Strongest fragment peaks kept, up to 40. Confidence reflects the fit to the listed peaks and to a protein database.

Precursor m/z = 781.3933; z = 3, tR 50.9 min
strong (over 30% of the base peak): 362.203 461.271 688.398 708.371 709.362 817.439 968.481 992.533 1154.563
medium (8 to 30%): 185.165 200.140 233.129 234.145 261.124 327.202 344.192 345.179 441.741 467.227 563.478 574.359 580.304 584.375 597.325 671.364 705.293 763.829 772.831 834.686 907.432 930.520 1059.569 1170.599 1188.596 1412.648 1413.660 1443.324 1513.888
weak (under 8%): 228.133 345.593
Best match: SLEHLQPYWEELENLVQSK (99%)
Mods: none
Chemical formula: C106H160N26O34
Monoisotopic mass: 2341.1590 Da
Precursor mass error: -0.4 ppm
Backbone bonds with an ion: 13 of 18
Protein: Glutamate--cysteine ligase regulatory subunit (GCLM, P48507)
Observed mass: 2341.158 Da
Residues whose order the peaks leave open: S1-H4, P7-Y8, S18-K19
Peak assignments: 234.145: y2 | 362.203: y3 | 461.271: y4 | 574.359: y5 | 688.398: y6 | 817.439: y7 | 930.520: y8 | 1059.569: y9 | 1188.596: y10 | 467.227: b4 | 580.304: b5 | 708.371: b6 | 968.481: b8 | 1154.563: b9 | 1412.648: b11 | 344.192: y3-H2O | 345.179: y3-NH3 | 671.364: y6-NH3 | 1170.599: y10-H2O | 200.140: int NL-CO | 228.133: int NL | 233.129: int PY-CO | 261.124: int PY | 327.202: int NLV | 1413.660: b11 iso1

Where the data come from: Species: Homo sapiens. Experimental condition: run type: fraction series; strain: MHCC97H; material: cells; health: hepatocellular carcinoma; method: Q Exactive, data-dependent LC-MS/MS; fraction: fraction 14. Fragmentation used: HCD.